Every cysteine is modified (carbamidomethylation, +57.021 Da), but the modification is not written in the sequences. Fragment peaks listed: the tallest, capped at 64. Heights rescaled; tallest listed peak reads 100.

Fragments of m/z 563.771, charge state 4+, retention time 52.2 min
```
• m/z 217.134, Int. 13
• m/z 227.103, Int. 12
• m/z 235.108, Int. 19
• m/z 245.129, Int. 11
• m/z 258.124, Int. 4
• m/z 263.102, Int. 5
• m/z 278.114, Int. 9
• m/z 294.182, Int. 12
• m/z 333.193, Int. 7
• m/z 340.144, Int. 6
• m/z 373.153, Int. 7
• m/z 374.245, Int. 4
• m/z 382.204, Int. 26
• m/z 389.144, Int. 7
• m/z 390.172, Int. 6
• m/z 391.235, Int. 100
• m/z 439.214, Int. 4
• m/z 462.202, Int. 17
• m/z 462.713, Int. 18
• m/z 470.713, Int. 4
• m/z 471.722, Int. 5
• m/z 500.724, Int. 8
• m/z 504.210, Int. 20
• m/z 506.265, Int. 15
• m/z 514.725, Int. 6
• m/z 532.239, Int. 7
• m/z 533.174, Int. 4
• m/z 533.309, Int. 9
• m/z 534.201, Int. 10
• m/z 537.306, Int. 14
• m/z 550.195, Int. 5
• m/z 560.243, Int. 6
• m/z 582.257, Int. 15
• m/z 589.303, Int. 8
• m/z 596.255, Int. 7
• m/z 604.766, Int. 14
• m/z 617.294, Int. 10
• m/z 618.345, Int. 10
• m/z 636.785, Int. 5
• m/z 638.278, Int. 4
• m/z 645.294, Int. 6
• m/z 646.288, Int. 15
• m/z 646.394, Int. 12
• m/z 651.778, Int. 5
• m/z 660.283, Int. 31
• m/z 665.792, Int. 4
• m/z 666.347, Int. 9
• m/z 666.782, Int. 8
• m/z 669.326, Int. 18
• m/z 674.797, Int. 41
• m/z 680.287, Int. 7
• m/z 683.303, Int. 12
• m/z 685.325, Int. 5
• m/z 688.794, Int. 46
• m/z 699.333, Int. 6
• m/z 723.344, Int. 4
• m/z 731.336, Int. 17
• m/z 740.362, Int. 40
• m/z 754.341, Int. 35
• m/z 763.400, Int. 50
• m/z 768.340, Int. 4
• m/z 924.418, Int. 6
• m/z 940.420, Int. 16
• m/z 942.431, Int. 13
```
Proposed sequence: ATQVFLDNTYQGIPEYNIK plus a calcium ion in place of two protons (+37.947 Da), site not determined
Confidence: 0.40
Other contenders: something else, 0.60
Neutral mass: 2251.055 Da
What each peak is:
374.245: y3
382.204: y6^2+
537.306: y4
666.347: y5
763.400: y6

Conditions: Taxon: Galleria mellonella. The sample: material: saliva; time: larva; medium: beeswax. Digest: trypsin. Spectra were acquired on Q Exactive HF.